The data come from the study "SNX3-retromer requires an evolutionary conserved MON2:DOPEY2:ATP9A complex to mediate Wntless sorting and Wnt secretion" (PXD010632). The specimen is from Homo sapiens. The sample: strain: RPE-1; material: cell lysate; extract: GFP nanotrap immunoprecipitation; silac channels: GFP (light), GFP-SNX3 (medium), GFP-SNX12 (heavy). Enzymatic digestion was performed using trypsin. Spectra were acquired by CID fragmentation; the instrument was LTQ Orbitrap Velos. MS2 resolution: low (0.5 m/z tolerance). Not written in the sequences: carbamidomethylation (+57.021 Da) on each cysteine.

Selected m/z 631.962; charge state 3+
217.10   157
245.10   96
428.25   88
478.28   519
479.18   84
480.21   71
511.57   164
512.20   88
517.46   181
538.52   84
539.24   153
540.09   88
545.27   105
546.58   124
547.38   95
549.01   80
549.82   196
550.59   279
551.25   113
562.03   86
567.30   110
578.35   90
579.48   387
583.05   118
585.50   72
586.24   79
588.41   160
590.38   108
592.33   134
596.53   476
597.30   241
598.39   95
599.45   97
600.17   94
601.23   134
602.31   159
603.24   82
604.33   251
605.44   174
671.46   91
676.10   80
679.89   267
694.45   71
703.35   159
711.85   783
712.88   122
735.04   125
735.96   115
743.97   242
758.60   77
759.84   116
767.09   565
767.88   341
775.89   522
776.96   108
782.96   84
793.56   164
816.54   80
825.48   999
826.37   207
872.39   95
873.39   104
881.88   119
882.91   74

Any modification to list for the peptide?
Yes (oxidation on M6 and a heavy SILAC label on R15).

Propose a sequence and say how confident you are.
MLVQCM(ox)QDQEHPSIR(+6), 99%

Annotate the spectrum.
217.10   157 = a2
245.10   96 = b2
428.25   88 = unassigned
478.28   519 = y4
479.18   84 = y4 isotope
480.21   71 = unassigned
511.57   164 = unassigned
512.20   88 = unassigned
517.46   181 = unassigned
538.52   84 = unassigned
539.24   153 = unassigned
540.09   88 = unassigned
545.27   105 = unassigned
546.58   124 = unassigned
547.38   95 = unassigned
549.01   80 = unassigned
549.82   196 = unassigned
550.59   279 = unassigned
551.25   113 = unassigned
562.03   86 = unassigned
567.30   110 = unassigned
578.35   90 = unassigned
579.48   387 = unassigned
583.05   118 = unassigned
585.50   72 = unassigned
586.24   79 = unassigned
588.41   160 = unassigned
590.38   108 = unassigned
592.33   134 = unassigned
596.53   476 = unassigned
597.30   241 = unassigned
598.39   95 = unassigned
599.45   97 = unassigned
600.17   94 = unassigned
601.23   134 = unassigned
602.31   159 = unassigned
603.24   82 = unassigned
604.33   251 = unassigned
605.44   174 = unassigned
671.46   91 = unassigned
676.10   80 = unassigned
679.89   267 = unassigned
694.45   71 = unassigned
703.35   159 = unassigned
711.85   783 = y11++
712.88   122 = unassigned
735.04   125 = unassigned
735.96   115 = unassigned
743.97   242 = unassigned
758.60   77 = unassigned
759.84   116 = unassigned
767.09   565 = unassigned
767.88   341 = unassigned
775.89   522 = y12++
776.96   108 = unassigned
782.96   84 = unassigned
793.56   164 = unassigned
816.54   80 = y13-H2O++
825.48   999 = y13++
826.37   207 = unassigned
872.39   95 = y7
873.39   104 = unassigned
881.88   119 = y14++
882.91   74 = unassigned